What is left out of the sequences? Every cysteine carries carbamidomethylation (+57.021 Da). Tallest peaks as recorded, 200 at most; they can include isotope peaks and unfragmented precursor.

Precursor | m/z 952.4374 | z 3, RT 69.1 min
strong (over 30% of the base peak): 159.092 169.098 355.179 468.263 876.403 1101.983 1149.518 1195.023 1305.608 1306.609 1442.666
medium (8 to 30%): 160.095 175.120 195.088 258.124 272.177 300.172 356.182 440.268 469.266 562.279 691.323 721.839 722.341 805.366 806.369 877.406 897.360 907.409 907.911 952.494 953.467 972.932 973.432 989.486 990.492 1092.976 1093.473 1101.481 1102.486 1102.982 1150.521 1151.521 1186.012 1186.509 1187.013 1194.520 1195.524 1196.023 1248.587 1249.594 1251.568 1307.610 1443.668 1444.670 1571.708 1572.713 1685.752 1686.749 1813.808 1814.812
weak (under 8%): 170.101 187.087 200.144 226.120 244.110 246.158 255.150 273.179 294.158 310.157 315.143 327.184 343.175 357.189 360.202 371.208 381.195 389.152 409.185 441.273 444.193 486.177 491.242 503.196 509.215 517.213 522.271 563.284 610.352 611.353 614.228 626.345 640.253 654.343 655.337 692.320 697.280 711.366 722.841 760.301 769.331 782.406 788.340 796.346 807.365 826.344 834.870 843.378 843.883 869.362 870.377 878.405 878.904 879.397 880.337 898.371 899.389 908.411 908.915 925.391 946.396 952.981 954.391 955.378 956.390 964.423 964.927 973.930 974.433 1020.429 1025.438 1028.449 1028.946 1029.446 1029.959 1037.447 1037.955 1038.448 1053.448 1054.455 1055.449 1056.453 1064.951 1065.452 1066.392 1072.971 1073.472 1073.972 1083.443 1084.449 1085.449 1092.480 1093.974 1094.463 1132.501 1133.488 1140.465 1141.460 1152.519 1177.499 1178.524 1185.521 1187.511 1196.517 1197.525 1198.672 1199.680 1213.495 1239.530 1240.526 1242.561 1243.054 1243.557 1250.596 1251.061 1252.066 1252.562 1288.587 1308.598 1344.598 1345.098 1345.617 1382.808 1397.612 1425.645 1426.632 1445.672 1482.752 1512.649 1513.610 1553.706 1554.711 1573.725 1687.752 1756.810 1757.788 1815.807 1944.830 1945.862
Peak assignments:
- 355.179: b3
- 159.092: imm(W)
- 1305.608: y12
- 1306.609: y12 isotope
- 1149.518: y10
- 169.098: b2
- 1195.023: y22++ isotope
- 876.403: y8
- 1101.983: y21++ isotope
- 1442.666: y13
- 468.263: b4
- 1150.521: y10 isotope
- 1443.668: y13 isotope
- 1307.610: y12 2nd isotope
- 1195.524: y22++ 2nd isotope
- 1194.520: y22++
- 440.268: a4
- 562.279: y5
- 1101.481: y21++
- 356.182: b3 isotope
- 272.177: int. WL-CO
- 1102.486: y21++ 2nd isotope
- 805.366: y7
- 1196.023: y22++ 3rd isotope
- 989.486: y9
- 877.406: y8 isotope
- 1248.587: y11
- 1186.509: y22-NH3++ isotope
- 300.172: int. WL
- 1151.521: y10 2nd isotope
- 1102.982: y21++ 3rd isotope
- 721.839: y13++
- 1444.670: y13 2nd isotope
- 1249.594: y11 isotope
- 175.120: y1
- 973.432: y18++ isotope
- 1187.013: y22-NH3++ 2nd isotope
- 1685.752: y15
- 907.911: y17++ isotope
- 907.409: y17++
- 1093.473: y21-NH3++ isotope
- 1814.812: y17 isotope
- 1186.012: y22-NH3++
- 1571.708: y14
- 1686.749: y15 isotope
- 722.341: y13++ isotope
- 972.932: y18++
- 691.323: y6
- 469.266: b4 isotope
- 1572.713: y14 isotope
- 806.369: y7 isotope
- 195.088: int. HG
- 258.124: int. AW
- 160.095: imm(W) isotope
- 990.492: y9 isotope
- 1092.976: y21-NH3++
- 1813.808: y17
- 626.345: a5
- 973.930: y18++ 2nd isotope
- 1073.972: y20++ 2nd isotope
- 908.411: y17++ 2nd isotope
- 1037.955: y19++ isotope
- 491.242: y4
- 360.202: y3
- 1028.946: y19-NH3++
- 1815.807: y17 2nd isotope
- 1187.511: y22-NH3++ 3rd isotope
- 1250.596: y11 2nd isotope
- 1037.447: y19++
- 1073.472: y20++ isotope
- 1093.974: y21-NH3++ 2nd isotope
- 563.284: y5 isotope
- 1038.448: y19++ 2nd isotope
- 246.158: y2
- 654.343: b5
- 722.841: y13++ 2nd isotope
- 1132.501: y10-NH3
- 1243.054: y23-NH3++ isotope
- 1072.971: y20++
- 444.193: int. WGAE
- 843.883: y15++ isotope
- 1242.561: y23-NH3++
- 1687.752: y15 2nd isotope
- 711.366: b6
- 343.175: y3-NH3
- 294.158: int. HGV
- 878.405: y8 2nd isotope
- 974.433: y18++ 3rd isotope
- 371.208: int. AWL
- 1288.587: y12-NH3
- 964.927: y18-NH3++ isotope
- 1251.061: y23++
- 1573.725: y14 2nd isotope
- 389.152: int. GAEM
- 1553.706: y14-H2O
- 244.110: int. WG
- 441.273: a4 isotope
- 1028.449: y19-H2O++
- 843.378: y15++
- 1425.645: y13-NH3
- 870.377: y16-NH3++
- 964.423: y18-NH3++
- 273.179: int. WL-CO isotope
- 692.320: y6 isotope
- 1029.446: y19-NH3++ isotope
- 1756.810: y16
- 1445.672: y13 3rd isotope
- 1243.557: y23-NH3++ 2nd isotope
- 788.340: y7-NH3
- 1152.519: y10 3rd isotope
- 1185.521: y22-H2O++
- 1092.480: y21-H2O++
- 908.915: y17++ 3rd isotope
- 925.391: b17-NH3++
- 1554.711: y14-H2O isotope
- 807.365: y7 2nd isotope
- 327.184: a3
- 782.406: b7
- 834.870: y15-NH3++
- 170.101: b2 isotope
ID: PAWLWGAEMGANEHGVCIANEAMNAR, probability 0.99
Elemental formula: C122H183N37O37S3; Theoretical neutral mass: 2854.2738 Da; Error: +5.8 ppm; Explained intensity: 83%; Bond coverage: 24 of 25; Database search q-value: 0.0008; Source protein: Secernin-1 (SCRN1, A0A6J2BKY7); Taxon: Zalophus californianus; Precursor neutral mass: 2854.290 Da; Order taken from the database: P1-A2

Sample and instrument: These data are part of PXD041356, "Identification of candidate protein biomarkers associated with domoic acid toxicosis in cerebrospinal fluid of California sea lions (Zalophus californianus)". Organism of origin: Zalophus californianus. Sample conditions: material: cerebrospinal fluid; setting: stranded animals in rehabilitation, collected post-mortem. Proteins were proteolysed with trypsin. For these measurements the instrument was Orbitrap Fusion Lumos.